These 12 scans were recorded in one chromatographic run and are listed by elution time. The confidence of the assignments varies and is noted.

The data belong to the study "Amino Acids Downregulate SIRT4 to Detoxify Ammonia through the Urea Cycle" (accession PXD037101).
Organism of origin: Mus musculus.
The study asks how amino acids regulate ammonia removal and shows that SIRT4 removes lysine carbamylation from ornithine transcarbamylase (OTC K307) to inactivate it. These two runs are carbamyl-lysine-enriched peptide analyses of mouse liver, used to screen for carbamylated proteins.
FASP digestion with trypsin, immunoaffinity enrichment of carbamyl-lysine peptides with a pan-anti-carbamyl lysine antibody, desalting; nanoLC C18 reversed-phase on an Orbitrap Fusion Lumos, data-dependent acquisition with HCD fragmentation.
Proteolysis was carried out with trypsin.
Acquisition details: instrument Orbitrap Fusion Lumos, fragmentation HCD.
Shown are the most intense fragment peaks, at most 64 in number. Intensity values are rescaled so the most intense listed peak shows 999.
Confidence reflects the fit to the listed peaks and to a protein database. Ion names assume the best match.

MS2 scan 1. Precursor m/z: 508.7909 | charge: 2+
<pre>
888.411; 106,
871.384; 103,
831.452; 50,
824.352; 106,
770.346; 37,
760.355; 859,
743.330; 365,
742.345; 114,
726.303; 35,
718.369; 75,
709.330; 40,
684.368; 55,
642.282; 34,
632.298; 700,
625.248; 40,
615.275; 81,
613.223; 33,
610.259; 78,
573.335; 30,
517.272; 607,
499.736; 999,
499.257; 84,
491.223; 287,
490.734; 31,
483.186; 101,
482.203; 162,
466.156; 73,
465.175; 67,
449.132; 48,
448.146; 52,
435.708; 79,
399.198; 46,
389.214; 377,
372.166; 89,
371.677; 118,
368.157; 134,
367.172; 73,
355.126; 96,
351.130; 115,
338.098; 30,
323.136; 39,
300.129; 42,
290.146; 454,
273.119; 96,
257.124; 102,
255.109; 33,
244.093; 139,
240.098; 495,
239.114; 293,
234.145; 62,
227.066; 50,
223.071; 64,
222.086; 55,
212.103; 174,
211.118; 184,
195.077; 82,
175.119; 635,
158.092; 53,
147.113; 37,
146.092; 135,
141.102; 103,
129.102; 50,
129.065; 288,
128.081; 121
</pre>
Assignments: 147.113 -> y1 +K | 234.145 -> y2 +S | 718.369 -> y6 | 831.452 -> y7 +I | 684.368 -> b5 | 129.102 -> y1-H2O
Interpretation: K(+57.02)IEQQVSK (40%); another sequence or form (60%)

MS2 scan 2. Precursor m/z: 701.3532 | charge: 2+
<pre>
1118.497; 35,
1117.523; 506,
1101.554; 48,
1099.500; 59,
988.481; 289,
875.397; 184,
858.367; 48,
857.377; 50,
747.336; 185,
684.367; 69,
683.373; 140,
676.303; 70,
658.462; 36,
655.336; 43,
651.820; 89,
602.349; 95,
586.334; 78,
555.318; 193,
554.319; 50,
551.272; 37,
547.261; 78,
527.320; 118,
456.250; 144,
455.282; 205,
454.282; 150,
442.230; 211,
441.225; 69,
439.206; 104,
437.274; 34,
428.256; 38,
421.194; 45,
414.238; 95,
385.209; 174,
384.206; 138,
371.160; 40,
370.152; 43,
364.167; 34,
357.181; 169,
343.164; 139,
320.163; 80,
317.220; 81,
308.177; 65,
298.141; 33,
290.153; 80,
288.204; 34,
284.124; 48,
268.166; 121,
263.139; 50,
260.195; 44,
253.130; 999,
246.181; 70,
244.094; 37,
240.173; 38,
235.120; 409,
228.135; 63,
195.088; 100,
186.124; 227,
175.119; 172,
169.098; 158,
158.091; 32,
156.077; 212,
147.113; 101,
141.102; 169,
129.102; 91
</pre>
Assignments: 175.119 -> y1 +R | 290.153 -> y2 +D | 547.261 -> y4 +QE | 676.303 -> y5 +E | 747.336 -> y6 +A | 875.397 -> y7 +Q | 988.481 -> y8 +L | 1117.523 -> y9 +E | 651.820 -> y10++ +K(+57.02) | 414.238 -> b3 +VK(+57.02)E | 527.320 -> b4 +L | 158.091 -> y1-NH3 | 857.377 -> y7-H2O | 858.367 -> y7-NH3 | 1099.500 -> y9-H2O | 268.166 -> b2-NH3 | 428.256 -> int(K(+57.02)EL)
Interpretation: VK(+57.02)ELQAEQEDR (75%); another sequence or form (25%)

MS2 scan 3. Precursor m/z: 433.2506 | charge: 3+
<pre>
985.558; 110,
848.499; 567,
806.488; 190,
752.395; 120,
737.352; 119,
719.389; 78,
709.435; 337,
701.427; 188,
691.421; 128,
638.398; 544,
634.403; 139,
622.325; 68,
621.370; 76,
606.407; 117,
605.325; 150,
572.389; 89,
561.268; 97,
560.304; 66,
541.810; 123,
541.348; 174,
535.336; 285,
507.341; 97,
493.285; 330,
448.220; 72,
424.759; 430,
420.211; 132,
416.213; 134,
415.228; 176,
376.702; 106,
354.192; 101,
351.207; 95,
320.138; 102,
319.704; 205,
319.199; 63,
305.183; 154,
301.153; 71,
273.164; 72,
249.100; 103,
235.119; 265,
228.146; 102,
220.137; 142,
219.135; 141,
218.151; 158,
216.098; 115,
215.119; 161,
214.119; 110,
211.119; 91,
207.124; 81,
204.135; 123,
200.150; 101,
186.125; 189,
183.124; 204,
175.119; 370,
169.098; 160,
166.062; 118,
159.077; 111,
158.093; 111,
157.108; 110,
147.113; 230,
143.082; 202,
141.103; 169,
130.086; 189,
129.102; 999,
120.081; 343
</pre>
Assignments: 175.119 -> y1 +R | 572.389 -> y4 +K(+57.02)LV | 701.427 -> y5 +E | 848.499 -> y6 +F | 985.558 -> y7 +H | 493.285 -> y7++ | 541.810 -> y8++ +P | 157.108 -> y1-H2O | 158.093 -> y1-NH3 | 120.081 -> imm. F
Interpretation: SKPHFEK(+57.02)LVR (70%); another sequence or form (30%)

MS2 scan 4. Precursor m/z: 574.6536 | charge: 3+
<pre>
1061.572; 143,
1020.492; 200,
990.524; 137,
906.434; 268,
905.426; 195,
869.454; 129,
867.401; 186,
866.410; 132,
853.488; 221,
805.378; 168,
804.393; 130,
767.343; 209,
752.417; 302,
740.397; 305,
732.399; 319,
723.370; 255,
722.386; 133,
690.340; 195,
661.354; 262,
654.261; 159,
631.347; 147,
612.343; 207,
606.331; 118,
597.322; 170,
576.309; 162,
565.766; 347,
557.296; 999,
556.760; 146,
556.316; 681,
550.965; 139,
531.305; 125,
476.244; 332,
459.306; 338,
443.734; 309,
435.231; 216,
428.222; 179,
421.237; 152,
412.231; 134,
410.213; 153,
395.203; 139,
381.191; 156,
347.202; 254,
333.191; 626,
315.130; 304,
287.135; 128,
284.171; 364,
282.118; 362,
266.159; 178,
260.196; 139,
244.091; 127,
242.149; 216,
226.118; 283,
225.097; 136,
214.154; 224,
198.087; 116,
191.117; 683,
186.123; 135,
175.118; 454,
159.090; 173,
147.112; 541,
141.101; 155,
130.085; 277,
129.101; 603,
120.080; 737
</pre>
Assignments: 147.112 -> y1 +K | 284.171 -> y2 +H | 412.231 -> y3 +Q | 612.343 -> y5 +TV | 740.397 -> y6 +Q | 853.488 -> y7 +I | 990.524 -> y8 +H | 1061.572 -> y9 +A | 531.305 -> y9++ | 631.347 -> y11++ +TV | 752.417 -> y13++ +GK(+57.02) | 661.354 -> b6 | 732.399 -> b7 +A | 869.454 -> b8 +H | 435.231 -> b8++ | 606.331 -> b11++ +IQT | 129.101 -> y1-H2O | 130.085 -> y1-NH3 | 266.159 -> y2-H2O | 395.203 -> y3-NH3 | 722.386 -> y6-H2O | 723.370 -> y6-NH3 | 597.322 -> b11-H2O++ | 191.117 -> a2 | 120.080 -> imm. F
Interpretation: AFGK(+57.02)TVAHIQTVQHK (70%); another sequence or form (30%)

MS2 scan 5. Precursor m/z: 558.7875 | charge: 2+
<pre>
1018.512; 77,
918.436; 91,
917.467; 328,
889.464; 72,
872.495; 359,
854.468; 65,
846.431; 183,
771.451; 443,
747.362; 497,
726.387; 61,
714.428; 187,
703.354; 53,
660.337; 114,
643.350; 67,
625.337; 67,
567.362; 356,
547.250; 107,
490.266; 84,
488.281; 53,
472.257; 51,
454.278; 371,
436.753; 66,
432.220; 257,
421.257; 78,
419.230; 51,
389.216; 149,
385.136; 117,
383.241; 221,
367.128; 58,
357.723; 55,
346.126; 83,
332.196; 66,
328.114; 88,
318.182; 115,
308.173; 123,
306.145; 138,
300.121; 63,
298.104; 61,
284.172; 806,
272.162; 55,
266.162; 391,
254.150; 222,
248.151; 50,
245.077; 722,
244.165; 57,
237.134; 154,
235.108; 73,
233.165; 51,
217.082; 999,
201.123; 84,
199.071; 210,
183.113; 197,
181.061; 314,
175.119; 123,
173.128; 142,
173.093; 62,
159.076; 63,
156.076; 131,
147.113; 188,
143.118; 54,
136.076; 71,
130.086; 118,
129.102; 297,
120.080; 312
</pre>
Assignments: 147.113 -> y1 +K | 284.172 -> y2 +H | 383.241 -> y3 +V | 454.278 -> y4 +A | 567.362 -> y5 +I | 714.428 -> y6 +F | 357.723 -> y6++ | 771.451 -> y7 +G | 872.495 -> y8 +T | 436.753 -> y8++ | 245.077 -> b2 +DE | 346.126 -> b3 +T | 129.102 -> y1-H2O | 130.086 -> y1-NH3 | 266.162 -> y2-H2O | 328.114 -> b3-H2O | 385.136 -> b4-H2O | 217.082 -> a2 | 159.076 -> int(TG) | 237.134 -> int(VH) | 306.145 -> int(TGF) | 308.173 -> int(AVH) | 318.182 -> int(GFI) | 332.196 -> int(FIA) | 389.216 -> int(GFIA) | 419.230 -> int(TGFI) | 421.257 -> int(IAVH) | 120.080 -> imm. F
Interpretation: DETGFIAVHK (99%)
Molecular formula: C50H77N13O16
Intensity explained: 62%
Backbone bonds with an ion: 8 of 9

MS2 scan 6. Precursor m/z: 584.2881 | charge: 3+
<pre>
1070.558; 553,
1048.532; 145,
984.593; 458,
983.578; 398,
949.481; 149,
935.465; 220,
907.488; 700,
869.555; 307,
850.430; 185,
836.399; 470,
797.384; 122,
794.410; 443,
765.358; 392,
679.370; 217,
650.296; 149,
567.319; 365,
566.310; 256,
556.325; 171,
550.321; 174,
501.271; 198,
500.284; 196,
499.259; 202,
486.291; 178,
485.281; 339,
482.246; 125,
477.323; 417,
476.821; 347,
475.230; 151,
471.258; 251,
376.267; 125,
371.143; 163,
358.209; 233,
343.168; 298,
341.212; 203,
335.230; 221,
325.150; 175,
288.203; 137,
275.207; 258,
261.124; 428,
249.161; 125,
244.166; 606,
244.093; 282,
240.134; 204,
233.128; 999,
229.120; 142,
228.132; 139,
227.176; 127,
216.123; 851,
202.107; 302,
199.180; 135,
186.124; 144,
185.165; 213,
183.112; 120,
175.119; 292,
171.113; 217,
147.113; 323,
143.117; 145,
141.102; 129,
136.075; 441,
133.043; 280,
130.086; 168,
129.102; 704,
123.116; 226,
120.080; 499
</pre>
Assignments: 147.113 -> y1 +K | 765.358 -> y6 | 836.399 -> y7 +A | 935.465 -> y8 +V | 1048.532 -> y9 +L | 171.113 -> b2 +LG | 228.132 -> b3 +G | 129.102 -> y1-H2O | 130.086 -> y1-NH3 | 143.117 -> a2 | 133.043 -> imm. C(cam)
Interpretation: LGGEVSC(+57.02)LVAGTK(+57.02)C(+57.02)DK (40%); another sequence or form (60%)

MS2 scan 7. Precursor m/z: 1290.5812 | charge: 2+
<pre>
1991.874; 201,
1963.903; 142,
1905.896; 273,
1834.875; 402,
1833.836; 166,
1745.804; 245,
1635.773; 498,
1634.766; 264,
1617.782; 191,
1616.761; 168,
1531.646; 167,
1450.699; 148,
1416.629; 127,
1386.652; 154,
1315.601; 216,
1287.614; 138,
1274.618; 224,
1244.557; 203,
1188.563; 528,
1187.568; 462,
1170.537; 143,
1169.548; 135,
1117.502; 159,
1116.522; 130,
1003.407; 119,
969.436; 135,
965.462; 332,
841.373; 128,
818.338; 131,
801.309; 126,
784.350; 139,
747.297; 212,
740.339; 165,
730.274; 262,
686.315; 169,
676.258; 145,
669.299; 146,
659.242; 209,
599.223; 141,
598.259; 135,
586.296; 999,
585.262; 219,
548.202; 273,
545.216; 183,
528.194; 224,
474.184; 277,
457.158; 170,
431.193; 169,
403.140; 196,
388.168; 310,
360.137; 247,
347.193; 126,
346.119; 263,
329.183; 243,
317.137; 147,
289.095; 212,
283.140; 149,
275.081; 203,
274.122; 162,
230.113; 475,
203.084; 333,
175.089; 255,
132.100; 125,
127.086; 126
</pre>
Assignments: 132.100 -> y1 +L | 347.193 -> y3 +QS | 1187.568 -> y13 | 1634.766 -> y17 | 1833.836 -> y19 +AQ | 203.084 -> b2 +AM | 274.122 -> b3 +A | 388.168 -> b4 +N | 548.202 -> b5 +C(+57.02) | 676.258 -> b6 +Q | 747.297 -> b7 +A | 818.338 -> b8 +A | 1003.407 -> b10 +QG | 1117.502 -> b23++ | 329.183 -> y3-H2O | 1169.548 -> y13-H2O | 1170.537 -> y13-NH3 | 1616.761 -> y17-H2O | 1617.782 -> y17-NH3 | 1745.804 -> y18-NH3 | 730.274 -> b7-NH3 | 801.309 -> b8-NH3 | 175.089 -> a2 | 346.119 -> int(ANC(+57.02)) | 360.137 -> int(C(+57.02)QA) | 403.140 -> int(NC(+57.02)Q) | 1188.563 -> y13 M+1 | 1635.773 -> y17 M+1
Interpretation: AMANC(+57.02)QAAQGQYVHTGSSGAAATQSL (90%)
Molecular formula: C104H166N34O39S2
Intensity explained: 45%
Backbone bonds with an ion: 12 of 25

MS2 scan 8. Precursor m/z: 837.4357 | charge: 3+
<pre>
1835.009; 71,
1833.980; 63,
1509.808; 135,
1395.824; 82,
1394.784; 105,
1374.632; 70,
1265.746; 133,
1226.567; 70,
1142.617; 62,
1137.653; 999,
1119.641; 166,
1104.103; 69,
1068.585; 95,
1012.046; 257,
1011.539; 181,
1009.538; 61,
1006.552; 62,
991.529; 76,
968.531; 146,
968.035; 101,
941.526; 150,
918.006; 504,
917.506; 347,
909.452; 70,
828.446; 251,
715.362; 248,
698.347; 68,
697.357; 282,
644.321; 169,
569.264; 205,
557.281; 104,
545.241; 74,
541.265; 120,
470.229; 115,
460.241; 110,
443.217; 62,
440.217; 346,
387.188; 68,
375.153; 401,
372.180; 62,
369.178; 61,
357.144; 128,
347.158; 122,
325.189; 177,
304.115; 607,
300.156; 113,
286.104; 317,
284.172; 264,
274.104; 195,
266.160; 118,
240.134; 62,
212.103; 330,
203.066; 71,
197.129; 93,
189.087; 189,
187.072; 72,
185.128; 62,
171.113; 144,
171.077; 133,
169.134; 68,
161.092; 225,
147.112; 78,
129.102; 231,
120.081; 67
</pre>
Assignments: 147.112 -> y1 +K | 284.172 -> y2 +H | 557.281 -> y4 +C(+57.02)L | 644.321 -> y5 +S | 715.362 -> y6 +A | 828.446 -> y7 +I | 941.526 -> y8 +I | 1137.653 -> y10 +PV | 1265.746 -> y11 +K | 1394.784 -> y12 +E | 1509.808 -> y13 +D | 1833.980 -> y16 +PNL | 917.506 -> y16++ | 968.035 -> y17++ +T | 1011.539 -> y18++ +S | 189.087 -> b2 +TS | 304.115 -> b3 +D | 375.153 -> b4 +A | 129.102 -> y1-H2O | 266.160 -> y2-H2O | 697.357 -> y6-H2O | 1119.641 -> y10-H2O | 171.077 -> b2-H2O | 286.104 -> b3-H2O | 357.144 -> b4-H2O | 470.229 -> b5-H2O | 1226.567 -> b12-H2O | 161.092 -> a2 | 347.158 -> a4 | 169.134 -> int(PV-CO) | 185.128 -> int(AL) | 187.072 -> int(DA) | 197.129 -> int(PV) | 203.066 -> int(SD) | 212.103 -> int(PN) | 274.104 -> int(SDA) | 300.156 -> int(DAL) | 325.189 -> int(PNL) | 387.188 -> int(SDAL) | 440.217 -> int(PNLD) | 918.006 -> y16++ M+1 | 968.531 -> y17++ M+1 | 1012.046 -> y18++ M+1
Interpretation: TSDALSTPNLDEKPVIIASC(+57.02)LHK at M+1 (55%); TSDALSTPN(+0.98)LDEKPVIIASC(+57.02)LHK (30%); another sequence or form (15%)
The 1 Da shift has two readings: isotope or deamidation.

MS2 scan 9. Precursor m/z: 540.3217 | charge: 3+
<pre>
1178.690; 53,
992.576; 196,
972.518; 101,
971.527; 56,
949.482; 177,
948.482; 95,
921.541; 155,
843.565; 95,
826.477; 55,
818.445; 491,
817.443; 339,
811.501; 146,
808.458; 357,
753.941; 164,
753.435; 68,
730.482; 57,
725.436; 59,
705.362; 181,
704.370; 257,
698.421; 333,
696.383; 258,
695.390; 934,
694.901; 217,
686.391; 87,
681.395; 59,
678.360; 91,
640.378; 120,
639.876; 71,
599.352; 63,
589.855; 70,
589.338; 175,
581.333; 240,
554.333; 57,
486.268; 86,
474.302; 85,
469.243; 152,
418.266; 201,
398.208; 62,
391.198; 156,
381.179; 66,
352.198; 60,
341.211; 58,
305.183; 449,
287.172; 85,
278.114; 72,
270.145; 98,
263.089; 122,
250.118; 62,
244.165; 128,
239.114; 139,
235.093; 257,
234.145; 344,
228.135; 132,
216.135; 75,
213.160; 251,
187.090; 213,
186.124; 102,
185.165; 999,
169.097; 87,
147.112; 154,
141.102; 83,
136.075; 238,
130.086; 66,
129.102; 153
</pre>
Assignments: 147.112 -> y1 +K | 234.145 -> y2 +S | 305.183 -> y3 +A | 418.266 -> y4 +I | 581.333 -> y5 +Y | 808.458 -> y7 +LN | 921.541 -> y8 +I | 992.576 -> y9 +A | 639.876 -> y11++ +TK(+57.02) | 753.435 -> y13++ +VQ | 213.160 -> b2 +LV | 698.421 -> b6 | 811.501 -> b7 +I | 129.102 -> y1-H2O | 130.086 -> y1-NH3 | 216.135 -> y2-H2O | 287.172 -> y3-H2O | 694.901 -> y12-H2O++ | 695.390 -> y12-NH3++ | 681.395 -> b6-NH3 | 185.165 -> a2 | 228.135 -> int(VQ) | 250.118 -> int(NY-CO) | 278.114 -> int(NY) | 391.198 -> int(LNY) | 486.268 -> int(QTK(+57.02)A) | 136.075 -> imm. Y
Interpretation: LVQTK(+57.02)AILNYIASK (75%); another sequence or form (25%)

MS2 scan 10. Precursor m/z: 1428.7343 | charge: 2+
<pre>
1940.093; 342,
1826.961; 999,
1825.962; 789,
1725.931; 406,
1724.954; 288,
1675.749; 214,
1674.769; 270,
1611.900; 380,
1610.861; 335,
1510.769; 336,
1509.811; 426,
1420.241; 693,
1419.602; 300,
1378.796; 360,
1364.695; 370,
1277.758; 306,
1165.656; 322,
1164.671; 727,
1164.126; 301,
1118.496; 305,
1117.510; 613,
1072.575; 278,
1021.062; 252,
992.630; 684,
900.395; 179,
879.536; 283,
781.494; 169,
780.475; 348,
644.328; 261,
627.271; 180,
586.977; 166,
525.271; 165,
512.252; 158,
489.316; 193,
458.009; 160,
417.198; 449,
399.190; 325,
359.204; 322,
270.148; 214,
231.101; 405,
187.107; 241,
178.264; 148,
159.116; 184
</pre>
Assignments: 489.316 -> y4 | 780.475 -> y6 +YK | 879.536 -> y7 +V | 992.630 -> y8 +I | 1164.671 -> y10 +GD | 1277.758 -> y11 +L | 1378.796 -> y12 +T | 1725.931 -> y15 +N(+0.98)TM | 1826.961 -> y16 +T | 1021.062 -> y18++ +TI | 187.107 -> b2 +SV | 417.198 -> b4 +TE | 644.328 -> b6 +LN | 270.148 -> b3-H2O | 399.190 -> b4-H2O | 900.395 -> b9-NH3 | 1674.769 -> b16-H2O | 1675.749 -> b16-NH3 | 159.116 -> a2 | 1420.241 -> prec-NH3++
Interpretation: SVTELNGDTITN(+0.98)TMTLGDIVYKRVSK (65%); SVTELN(+0.98)GDTITNTMTLGDIVYKRVSK (10%); another sequence or form (25%)
The site of the modification is ambiguous.

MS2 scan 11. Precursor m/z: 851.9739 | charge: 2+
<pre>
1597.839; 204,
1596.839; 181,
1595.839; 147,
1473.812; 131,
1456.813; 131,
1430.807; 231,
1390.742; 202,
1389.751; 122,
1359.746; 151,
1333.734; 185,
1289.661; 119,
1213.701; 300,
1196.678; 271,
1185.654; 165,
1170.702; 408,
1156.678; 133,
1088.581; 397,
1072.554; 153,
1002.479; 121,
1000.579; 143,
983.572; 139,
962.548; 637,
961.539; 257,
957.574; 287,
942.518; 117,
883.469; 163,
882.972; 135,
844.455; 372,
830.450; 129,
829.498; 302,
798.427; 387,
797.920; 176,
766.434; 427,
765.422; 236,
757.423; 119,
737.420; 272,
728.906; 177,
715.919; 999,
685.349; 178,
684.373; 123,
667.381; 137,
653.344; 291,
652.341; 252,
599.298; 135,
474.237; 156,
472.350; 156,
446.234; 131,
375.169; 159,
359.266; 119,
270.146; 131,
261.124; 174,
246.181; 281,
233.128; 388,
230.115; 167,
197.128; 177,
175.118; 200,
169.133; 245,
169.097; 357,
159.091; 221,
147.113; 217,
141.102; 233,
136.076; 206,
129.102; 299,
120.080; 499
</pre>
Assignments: 147.113 -> y1 +K | 246.181 -> y2 +V | 359.266 -> y3 +I | 472.350 -> y4 +L | 829.498 -> y7 +LED | 1156.678 -> y10 +GVK(+43.01) | 1213.701 -> y11 +G | 1473.812 -> y13 +PY | 737.420 -> y13++ | 230.115 -> b3 +GAT | 129.102 -> y1-H2O | 983.572 -> y8-NH3 | 1196.678 -> y11-NH3 | 1359.746 -> y12-NH3 | 1456.813 -> y13-NH3 | 728.906 -> y13-NH3++ | 270.146 -> int(ATP) | 375.169 -> int(PYGG) | 474.237 -> int(PYGGV) | 136.076 -> imm. Y
Interpretation: GATPYGGVK(+43.01)LEDLIVK (85%); another sequence or form (15%)
Molecular formula: C77H127N19O24
Intensity explained: 26%
Backbone bonds with an ion: 8 of 15

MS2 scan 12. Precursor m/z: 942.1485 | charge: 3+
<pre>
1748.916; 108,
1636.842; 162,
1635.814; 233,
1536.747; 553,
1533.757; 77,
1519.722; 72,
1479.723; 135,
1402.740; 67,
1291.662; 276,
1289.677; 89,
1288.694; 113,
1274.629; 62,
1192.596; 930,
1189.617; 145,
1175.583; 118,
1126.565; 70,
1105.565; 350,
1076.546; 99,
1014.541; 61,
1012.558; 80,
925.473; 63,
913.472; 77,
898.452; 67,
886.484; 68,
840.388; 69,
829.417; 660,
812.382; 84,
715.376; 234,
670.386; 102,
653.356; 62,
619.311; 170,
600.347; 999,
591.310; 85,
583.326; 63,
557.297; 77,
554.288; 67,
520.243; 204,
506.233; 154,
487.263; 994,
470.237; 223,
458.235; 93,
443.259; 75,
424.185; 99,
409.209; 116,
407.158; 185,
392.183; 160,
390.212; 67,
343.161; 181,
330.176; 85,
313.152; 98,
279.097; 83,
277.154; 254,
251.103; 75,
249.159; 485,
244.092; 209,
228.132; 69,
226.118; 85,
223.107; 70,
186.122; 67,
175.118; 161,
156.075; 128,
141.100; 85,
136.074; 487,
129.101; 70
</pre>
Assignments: 175.118 -> y1 +R | 390.212 -> y3 +SQ | 487.263 -> y4 +P | 600.347 -> y5 +L | 715.376 -> y6 +D | 829.417 -> y7 +N | 1105.565 -> y9 +YL | 1192.596 -> y10 +S | 1291.662 -> y11 +V | 1479.723 -> y13 +GM | 1536.747 -> y14 +G | 1635.814 -> y15 +V | 1748.916 -> y16 +L | 1274.629 -> y23++ | 277.154 -> b2 +IY | 392.183 -> b3 +D | 520.243 -> b4 +Q | 619.311 -> b5 +V | 1076.546 -> b9 | 1189.617 -> b10 +L | 1288.694 -> b11 +V | 1402.740 -> b13 +GG | 1533.757 -> b14 +M | 470.237 -> y4-NH3 | 583.326 -> y5-NH3 | 812.382 -> y7-NH3 | 925.473 -> y8-NH3 | 1175.583 -> y10-NH3 | 1519.722 -> y14-NH3 | 249.159 -> a2 | 591.310 -> a5 | 223.107 -> int(SY-CO) | 244.092 -> int(DQ) | 251.103 -> int(SY) | 279.097 -> int(YD) | 313.152 -> int(PSQ) | 330.176 -> int(SGK(+57.02)) | 343.161 -> int(DQV) | 407.158 -> int(YDQ) | 443.259 -> int(SGK(+57.02)L) | 458.235 -> int(QSGK(+57.02)) | 136.074 -> imm. Y
Interpretation: IYDQVQSGK(+57.02)LVGGMVSYLNDLPSQR (70%); another sequence or form (30%)